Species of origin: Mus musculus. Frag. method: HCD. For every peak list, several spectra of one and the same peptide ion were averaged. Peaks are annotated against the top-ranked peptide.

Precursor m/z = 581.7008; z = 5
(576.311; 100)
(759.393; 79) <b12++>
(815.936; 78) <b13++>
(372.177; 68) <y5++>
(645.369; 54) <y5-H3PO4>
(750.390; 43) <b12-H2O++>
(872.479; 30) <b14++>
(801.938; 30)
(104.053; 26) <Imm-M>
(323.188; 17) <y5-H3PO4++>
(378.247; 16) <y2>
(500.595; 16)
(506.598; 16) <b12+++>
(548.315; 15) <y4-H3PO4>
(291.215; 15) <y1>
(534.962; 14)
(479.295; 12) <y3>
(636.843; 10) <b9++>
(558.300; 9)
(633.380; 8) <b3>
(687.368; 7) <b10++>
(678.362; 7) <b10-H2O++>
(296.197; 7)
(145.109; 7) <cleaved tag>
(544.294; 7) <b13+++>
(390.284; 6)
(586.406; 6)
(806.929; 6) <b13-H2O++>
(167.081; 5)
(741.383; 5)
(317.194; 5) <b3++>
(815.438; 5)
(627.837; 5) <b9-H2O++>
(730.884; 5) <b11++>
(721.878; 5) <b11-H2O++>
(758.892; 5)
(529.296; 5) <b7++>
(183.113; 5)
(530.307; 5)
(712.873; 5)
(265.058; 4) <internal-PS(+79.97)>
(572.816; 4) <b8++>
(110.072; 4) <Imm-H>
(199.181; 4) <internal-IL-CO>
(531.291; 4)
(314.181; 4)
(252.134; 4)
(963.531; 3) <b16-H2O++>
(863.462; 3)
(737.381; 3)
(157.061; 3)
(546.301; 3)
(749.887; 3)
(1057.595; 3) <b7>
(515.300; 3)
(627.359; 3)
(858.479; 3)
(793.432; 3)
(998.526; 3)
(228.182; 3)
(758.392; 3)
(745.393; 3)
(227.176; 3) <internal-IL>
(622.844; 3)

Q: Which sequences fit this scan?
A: (+144.10)-K(+144.10)TDLSSHSQTSGILLSSMPS(+79.97)TSK(+144.10)
Posterior probability: 0.98